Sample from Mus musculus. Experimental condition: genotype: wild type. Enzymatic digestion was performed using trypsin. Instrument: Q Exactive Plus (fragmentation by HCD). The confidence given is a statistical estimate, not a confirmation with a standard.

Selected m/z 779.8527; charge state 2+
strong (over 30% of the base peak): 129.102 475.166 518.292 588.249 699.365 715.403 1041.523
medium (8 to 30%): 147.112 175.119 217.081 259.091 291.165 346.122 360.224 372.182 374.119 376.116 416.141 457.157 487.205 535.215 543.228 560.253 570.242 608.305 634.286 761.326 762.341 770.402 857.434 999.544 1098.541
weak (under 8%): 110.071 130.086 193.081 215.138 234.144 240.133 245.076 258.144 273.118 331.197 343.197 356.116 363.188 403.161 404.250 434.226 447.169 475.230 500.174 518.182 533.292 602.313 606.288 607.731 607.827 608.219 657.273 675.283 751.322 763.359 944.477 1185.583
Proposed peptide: GSGGDSGPSSAPPAASEK
Posterior probability: 99%
Protein match: Pannexin-2 (Panx2, Q6IMP4) | Location: 490-507 | Protein's organism: Mus musculus | Precursor neutral mass: 1557.691 Da
What each peak is: 129.10 = y1-H2O, 130.09 = y1-NH3, 147.11 = y1, 240.13 = int PAA, 258.14 = y2-H2O, 356.12 = b5-H2O, 363.19 = y3, 434.23 = y4, 500.17 = b7-H2O, 518.18 = b7, 602.31 = y6, 699.37 = y7, 770.40 = y8, 857.43 = y9, 1041.52 = y11, 1098.54 = y12, 1185.58 = y13